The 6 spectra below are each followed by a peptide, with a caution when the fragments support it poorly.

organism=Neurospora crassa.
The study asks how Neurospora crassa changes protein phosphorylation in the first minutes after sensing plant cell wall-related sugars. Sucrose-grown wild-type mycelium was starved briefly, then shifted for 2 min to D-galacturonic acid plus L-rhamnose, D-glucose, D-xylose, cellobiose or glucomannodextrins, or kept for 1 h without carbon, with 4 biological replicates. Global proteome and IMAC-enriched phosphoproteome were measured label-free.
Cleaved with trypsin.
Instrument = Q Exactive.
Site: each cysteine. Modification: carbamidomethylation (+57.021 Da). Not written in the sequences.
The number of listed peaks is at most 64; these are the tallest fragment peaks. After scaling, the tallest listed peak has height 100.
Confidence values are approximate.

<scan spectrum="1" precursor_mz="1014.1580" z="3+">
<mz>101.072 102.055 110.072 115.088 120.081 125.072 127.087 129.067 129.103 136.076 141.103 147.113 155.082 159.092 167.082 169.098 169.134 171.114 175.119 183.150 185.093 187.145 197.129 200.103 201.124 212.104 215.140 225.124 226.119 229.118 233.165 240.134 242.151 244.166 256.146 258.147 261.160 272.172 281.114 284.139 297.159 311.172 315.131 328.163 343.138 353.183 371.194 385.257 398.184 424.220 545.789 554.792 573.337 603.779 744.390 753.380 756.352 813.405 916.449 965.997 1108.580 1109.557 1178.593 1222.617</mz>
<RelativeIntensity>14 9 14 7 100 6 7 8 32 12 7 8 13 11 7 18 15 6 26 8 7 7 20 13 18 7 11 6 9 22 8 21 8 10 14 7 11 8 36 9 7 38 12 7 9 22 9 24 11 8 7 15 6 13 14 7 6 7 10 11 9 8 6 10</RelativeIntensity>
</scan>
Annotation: 311.17 [int. PVN], 175.12 [y1], 385.26 [y3], 353.18 [b3-H2O], 240.13 [int. GIS-H2O], 554.79 [y11-H3PO4++], 744.39 [y7], 101.07 [immonium Q], 603.78 [y11++], 315.13 [int. QEG], 159.09 [immonium W], 215.14 [a2], 398.18 [int. NPW], 1222.62 [y13-H3PO4], 1108.58 [b11-H2O], 371.19 [b3], 102.06 [a1], 424.22 [b4-H2O], 1109.56 [b11-NH3], 258.15 [int. GIS], 753.38 [y15-H3PO4++], 328.16 [int. QAQ], 212.10 [int. GGP], 225.12 [b2-H2O], 756.35 [b7], 573.34 [y5]
Matches:
- EIQAQEGISGLPVNPWGGPPTS[Phospho]GNSTPLR at M+1 (uncertain)
- EIQAQEGISGLPVNPWGGPPT[Phospho]SGNSTPLR at M+1 (outside chance)
Protein match: RNA binding protein Jsn1 (NCU06199, Q7SBC4)

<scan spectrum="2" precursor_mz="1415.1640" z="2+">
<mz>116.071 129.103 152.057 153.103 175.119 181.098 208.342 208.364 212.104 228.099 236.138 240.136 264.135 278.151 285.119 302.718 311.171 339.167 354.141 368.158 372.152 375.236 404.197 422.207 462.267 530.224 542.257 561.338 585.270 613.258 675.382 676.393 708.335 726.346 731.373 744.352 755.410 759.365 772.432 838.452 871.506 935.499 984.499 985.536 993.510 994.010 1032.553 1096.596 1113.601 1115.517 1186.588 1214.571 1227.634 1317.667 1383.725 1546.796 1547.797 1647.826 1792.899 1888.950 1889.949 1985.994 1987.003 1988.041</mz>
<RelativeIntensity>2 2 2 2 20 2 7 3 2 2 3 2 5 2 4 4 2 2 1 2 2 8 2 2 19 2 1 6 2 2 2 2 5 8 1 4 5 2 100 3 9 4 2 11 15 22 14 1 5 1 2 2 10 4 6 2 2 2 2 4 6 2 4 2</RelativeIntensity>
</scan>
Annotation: 772.43 [y7], 994.01 [y19++ iso1], 175.12 [y1], 462.27 [y4], 993.51 [y19++], 985.54 [y9], 1227.63 [y11], 871.51 [y8], 375.24 [y3], 1889.95 [y18 iso1], 1383.73 [y13], 561.34 [y5], 755.41 [y7-NH3], 1113.60 [y10], 1987.00 [y19 iso1], 744.35 [b9-H3PO4], 1888.95 [y18], 212.10 [int. PN], 311.17 [int. NVP], 1547.80 [y14 iso1], 1647.83 [y15], 339.17 [int. PPGS], 1546.80 [y14], 675.38 [y6], 984.50 [y19-H2O++], 1985.99 [y19], 240.14 [b3-H2O], 1096.60 [y10-NH3], 542.26 [b7-H2O]
Matches:
- ISGTGSGTT[Phospho]PPGSTYGVNQNVPNVSSLR at M+2 (uncertain)
- ISGTGS[Phospho]GTTPPGSTYGVNQNVPNVSSLR at M+2 (outside chance)
- ISGTGSGT[Phospho]TPPGSTYGVNQNVPNVSSLR at M+2 (outside chance)
- IS[Phospho]GTGSGTTPPGSTYGVNQNVPNVSSLR at M+2 (outside chance)
Protein match: BAR domain-containing protein (NCU01068, Q1K8A1)

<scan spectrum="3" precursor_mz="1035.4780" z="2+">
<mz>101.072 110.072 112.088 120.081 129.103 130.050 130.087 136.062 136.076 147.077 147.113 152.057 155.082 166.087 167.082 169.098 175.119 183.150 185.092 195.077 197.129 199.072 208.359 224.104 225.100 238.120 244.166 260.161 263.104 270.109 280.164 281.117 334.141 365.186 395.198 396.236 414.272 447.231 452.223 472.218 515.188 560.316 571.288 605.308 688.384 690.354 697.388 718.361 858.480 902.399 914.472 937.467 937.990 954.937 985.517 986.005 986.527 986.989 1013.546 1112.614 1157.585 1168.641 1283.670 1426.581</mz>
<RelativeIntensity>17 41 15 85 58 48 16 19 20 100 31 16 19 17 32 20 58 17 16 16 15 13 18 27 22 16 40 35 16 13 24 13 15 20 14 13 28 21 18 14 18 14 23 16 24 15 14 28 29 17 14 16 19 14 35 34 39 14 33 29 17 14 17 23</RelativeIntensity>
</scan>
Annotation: 147.08 [y1], 120.08 [immonium F], 130.05 [y1-NH3], 260.16 [y2], 1013.55 [b9], 1112.61 [b10], 718.36 [b6], 101.07 [immonium Q], 263.10 [b2], 112.09 [immonium R-NH3], 334.14 [b3], 914.47 [b8]
Matches:
- FDALDRPVVVES[Phospho]DSEAIQ (favoured)
- FDALDRPVVVESDS[Phospho]EAIQ (outside chance)
Protein match: Urea transporter (NCU01977, V5IQL0)

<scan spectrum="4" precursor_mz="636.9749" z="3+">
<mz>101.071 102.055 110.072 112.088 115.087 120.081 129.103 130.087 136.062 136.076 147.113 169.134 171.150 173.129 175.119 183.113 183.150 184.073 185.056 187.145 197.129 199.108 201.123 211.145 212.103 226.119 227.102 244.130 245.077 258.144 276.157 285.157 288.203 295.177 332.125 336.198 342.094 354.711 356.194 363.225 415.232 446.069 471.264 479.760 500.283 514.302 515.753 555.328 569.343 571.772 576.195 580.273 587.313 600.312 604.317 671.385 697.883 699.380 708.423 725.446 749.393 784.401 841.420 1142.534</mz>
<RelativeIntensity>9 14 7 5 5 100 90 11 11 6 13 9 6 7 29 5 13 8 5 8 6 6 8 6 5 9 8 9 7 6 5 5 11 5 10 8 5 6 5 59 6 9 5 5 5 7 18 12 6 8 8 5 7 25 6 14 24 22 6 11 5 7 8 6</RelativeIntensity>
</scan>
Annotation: 363.23 [y6++], 175.12 [y1], 288.20 [y2], 725.45 [y6], 244.13 [b2], 226.12 [b2-H2O], 227.10 [b2-NH3], 841.42 [y16-H3PO4++], 354.71 [y6-NH3++], 708.42 [y6-NH3], 749.39 [y14++], 285.16 [int. GNI], 112.09 [immonium R-NH3]
Matches:
- KDS[Phospho]GNITNSADPSRPLR at M+1 (probable)
Monoisotopic mass: 1906.8898 Da
Share of listed intensity explained: 22%
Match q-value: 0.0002
Protein match: Uncharacterized protein (NCU08986, U9W578)
Order not shown by the fragments: K1-D2, G4-D11, P12-P15

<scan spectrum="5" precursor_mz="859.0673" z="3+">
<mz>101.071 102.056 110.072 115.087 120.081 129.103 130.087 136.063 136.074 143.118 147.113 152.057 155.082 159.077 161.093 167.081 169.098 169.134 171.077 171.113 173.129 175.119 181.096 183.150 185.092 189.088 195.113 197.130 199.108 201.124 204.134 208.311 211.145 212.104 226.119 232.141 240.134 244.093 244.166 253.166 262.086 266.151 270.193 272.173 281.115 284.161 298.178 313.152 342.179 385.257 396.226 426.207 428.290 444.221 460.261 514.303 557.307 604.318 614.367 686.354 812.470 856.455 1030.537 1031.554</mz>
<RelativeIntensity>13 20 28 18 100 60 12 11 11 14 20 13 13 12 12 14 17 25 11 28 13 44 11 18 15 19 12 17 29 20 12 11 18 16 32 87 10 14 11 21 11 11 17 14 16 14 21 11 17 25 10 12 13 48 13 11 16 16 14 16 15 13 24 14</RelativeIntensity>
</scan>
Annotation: 175.12 [y1], 385.26 [y3], 1030.54 [y9], 253.17 [b2-NH3], 102.06 [immonium E], 270.19 [b2], 812.47 [y7], 101.07 [immonium Q], 514.30 [y4]
Matches:
- LRPTSGTTT[Phospho]PQS[Phospho]GVSMANLEPLR at M+2 (outside chance)
- LRPTS[Phospho]GTTT[Phospho]PQSGVSMANLEPLR at M+2 (outside chance)
- LRPTSGTT[Phospho]T[Phospho]PQSGVSMANLEPLR at M+2 (outside chance)
- LRPTSGT[Phospho]TT[Phospho]PQSGVSMANLEPLR at M+2 (outside chance)

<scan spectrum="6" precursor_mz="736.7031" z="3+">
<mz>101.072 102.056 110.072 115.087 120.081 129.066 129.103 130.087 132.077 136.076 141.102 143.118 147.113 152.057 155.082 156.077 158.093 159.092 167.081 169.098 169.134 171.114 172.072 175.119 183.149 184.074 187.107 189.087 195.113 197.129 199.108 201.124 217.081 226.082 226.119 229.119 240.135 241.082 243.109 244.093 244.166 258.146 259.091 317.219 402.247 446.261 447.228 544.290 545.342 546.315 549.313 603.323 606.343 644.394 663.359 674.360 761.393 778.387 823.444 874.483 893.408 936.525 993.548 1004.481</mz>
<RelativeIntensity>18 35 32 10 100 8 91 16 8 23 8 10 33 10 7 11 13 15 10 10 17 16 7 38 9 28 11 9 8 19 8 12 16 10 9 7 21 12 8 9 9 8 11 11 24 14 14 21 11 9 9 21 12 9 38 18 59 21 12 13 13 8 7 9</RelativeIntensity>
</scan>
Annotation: 761.39 [y9], 175.12 [y1], 240.14 [int. GVT-H2O], 603.32 [y7], 101.07 [a2], 674.36 [y8], 447.23 [y5], 874.48 [y10], 158.09 [y1-NH3], 823.44 [b8-H3PO4], 258.15 [int. GVT], 129.07 [b2], 936.53 [b9-H3PO4], 172.07 [int. GGG], 993.55 [b10-H3PO4]
Matches:
- GALDRLS[Phospho]QIGNQISAGVTGGGR at M+1 (probable)
Monoisotopic mass: 2206.0856 Da
Share of listed intensity explained: 24%
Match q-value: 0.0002
Protein match: acetyl-CoA C-acyltransferase (NCU04796, Q7S6N9)
Order not shown by the fragments: G1-A2, L3-Q12, G16-V17, T18-G21